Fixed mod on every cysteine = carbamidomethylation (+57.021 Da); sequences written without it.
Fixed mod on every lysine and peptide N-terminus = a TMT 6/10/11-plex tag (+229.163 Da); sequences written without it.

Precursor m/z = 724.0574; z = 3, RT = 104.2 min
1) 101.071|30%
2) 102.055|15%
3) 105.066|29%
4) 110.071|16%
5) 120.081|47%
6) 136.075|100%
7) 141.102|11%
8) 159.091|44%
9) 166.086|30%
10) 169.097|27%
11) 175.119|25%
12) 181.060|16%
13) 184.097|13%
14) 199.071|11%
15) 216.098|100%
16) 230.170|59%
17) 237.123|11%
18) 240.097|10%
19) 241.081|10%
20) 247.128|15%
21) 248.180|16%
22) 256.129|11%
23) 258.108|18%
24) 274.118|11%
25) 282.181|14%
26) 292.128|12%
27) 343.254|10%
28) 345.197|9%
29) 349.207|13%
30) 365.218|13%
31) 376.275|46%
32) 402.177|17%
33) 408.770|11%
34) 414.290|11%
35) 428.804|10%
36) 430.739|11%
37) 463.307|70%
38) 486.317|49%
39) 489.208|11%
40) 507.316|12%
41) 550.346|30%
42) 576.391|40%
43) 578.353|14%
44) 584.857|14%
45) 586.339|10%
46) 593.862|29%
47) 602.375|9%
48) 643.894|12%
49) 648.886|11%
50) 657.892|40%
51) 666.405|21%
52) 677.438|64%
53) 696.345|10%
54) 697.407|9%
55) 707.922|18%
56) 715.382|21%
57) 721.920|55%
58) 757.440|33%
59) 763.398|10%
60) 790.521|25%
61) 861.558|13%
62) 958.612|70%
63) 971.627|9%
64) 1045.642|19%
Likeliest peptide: KGIVDQSQQAYQEAF, 99%
Monoisotopic mass: 2169.1472 Da; Precursor mass error: +1.5 ppm; Intensity explained: 36%; Bonds covered: 9 of 14; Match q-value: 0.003; Source protein: 14-3-3 protein zeta/delta (Ywhaz, P63101); Observed mass: 2169.150 Da; Cleavage: one end was not made by the enzyme
Explained peaks: [(101.071, "Imm-Q"), (102.055, "Imm-E"), (120.081, "Imm-F"), (136.075, "Imm-Y"), (166.086, "y_1"), (230.170, "cleaved tag"), (237.123, "y_2"), (428.804, "b_4^2"), (486.317, "b_5^2"), (550.346, "b_6^2"), (584.857, "b_7-18^2"), (593.862, "b_7^2"), (648.886, "b_8-18^2"), (657.892, "b_8^2"), (721.920, "b_9^2"), (757.440, "b_10^2"), (971.627, "b_5")]

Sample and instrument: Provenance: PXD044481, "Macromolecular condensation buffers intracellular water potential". The sample comes from Mus musculus. Lysis in urea, Lys-C/trypsin digestion, TMT10plex labelling, pooled, basic pH reverse-phase fractionation into 18 fractions, nanoLC-MS/MS on Q Exactive Plus, data-dependent acquisition. For digestion, trypsin was used. Fragmented by HCD.